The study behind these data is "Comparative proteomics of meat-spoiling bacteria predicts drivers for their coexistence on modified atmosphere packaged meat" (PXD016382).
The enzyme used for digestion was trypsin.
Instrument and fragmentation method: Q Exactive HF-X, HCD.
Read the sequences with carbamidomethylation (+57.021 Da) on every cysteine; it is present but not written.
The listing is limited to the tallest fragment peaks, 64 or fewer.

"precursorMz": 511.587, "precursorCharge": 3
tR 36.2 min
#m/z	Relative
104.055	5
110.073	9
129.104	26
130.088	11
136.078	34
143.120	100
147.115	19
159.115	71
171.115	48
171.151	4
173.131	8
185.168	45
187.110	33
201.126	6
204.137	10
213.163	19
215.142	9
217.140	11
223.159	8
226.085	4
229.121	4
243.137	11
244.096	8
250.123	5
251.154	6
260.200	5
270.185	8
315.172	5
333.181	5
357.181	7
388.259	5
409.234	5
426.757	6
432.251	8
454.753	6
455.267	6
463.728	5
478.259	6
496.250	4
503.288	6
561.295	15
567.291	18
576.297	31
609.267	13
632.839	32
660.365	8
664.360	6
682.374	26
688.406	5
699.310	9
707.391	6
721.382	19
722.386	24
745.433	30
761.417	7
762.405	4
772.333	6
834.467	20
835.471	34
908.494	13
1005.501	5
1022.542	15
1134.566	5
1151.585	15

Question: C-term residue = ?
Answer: Residue: lysine (K).

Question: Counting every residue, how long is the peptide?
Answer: Length: 14 residues.

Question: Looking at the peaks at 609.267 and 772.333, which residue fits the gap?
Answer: Taking the difference yields 163.066, in agreement with tyrosine (Y), residue mass 163.063.

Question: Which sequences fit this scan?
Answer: HIGEDGYTVEVEGK, 0.99

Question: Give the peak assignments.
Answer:
mz,ion
136.078,Y immonium
187.110,y(2)-NH3
129.104,y(1)-H2O
147.115,y(1)
561.295,y(5)
609.267,b(6)
130.088,y(1)-NH3
204.137,y(2)
110.073,H immonium
432.251,y(4)
660.365,y(6)
223.159,a(2)
761.417,y(7)
251.154,b(2)
772.333,b(7)
315.172,y(3)-H2O
333.181,y(3)
Probably mixed in: AVVIENYGGKDQLK/3 at m/z 511.95, with b(2) 171.115, y(2) 260.200, b(3) 270.185, y(3) 388.259, y(4) 503.288, y(6) 688.406, y(7) 745.433, y(8) 908.494, y(9) 1022.542, y(10) 1151.585